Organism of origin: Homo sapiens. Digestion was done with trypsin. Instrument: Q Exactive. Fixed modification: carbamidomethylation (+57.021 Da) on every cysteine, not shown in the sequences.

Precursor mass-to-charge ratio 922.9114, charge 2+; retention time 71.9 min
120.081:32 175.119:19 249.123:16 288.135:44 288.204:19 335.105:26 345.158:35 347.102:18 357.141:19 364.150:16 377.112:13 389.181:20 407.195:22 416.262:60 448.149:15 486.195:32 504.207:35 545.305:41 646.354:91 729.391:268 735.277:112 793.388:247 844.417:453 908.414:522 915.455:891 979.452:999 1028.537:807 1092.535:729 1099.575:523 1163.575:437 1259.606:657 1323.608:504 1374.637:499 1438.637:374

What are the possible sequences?
#1 GTFTDCALAN[Deamidated]M[Oxidation]TEQIR	0.99

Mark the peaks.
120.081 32 F immonium
175.119 19 y1
249.123 16 internal TF
288.135 44 b3-H2O
288.204 19 y2
335.105 26 n/a
345.158 35 internal CAL
347.102 18 internal DCA
357.141 19 n/a
364.150 16 internal FTD
377.112 13 internal TDC
389.181 20 b4-H2O
407.195 22 b4
416.262 60 y3
448.149 15 internal TDCA
486.195 32 n/a
504.207 35 b5-H2O
545.305 41 y4
646.354 91 y5
729.391 268 y6-CH4SO
735.277 112 b7-H2O
793.388 247 y6
844.417 453 y7-CH4SO
908.414 522 y7
915.455 891 y8-CH4SO
979.452 999 y8
1028.537 807 y9-CH4SO
1092.535 729 y9
1099.575 523 y10-CH4SO
1163.575 437 y10
1259.606 657 y11-CH4SO
1323.608 504 y11
1374.637 499 y12-CH4SO
1438.637 374 y12

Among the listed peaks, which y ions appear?
y1, y2, y3, y4, y5, y6, y7, y8, y9, y10, y11 and y12.

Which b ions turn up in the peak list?
b4.

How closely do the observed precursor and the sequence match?
Theoretical m/z = 922.9113, thus error = +0.1 ppm.

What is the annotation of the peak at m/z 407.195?
The ion at m/z 407.195 is b4, corresponding to the first 4 residues (GTFT), charge 1+.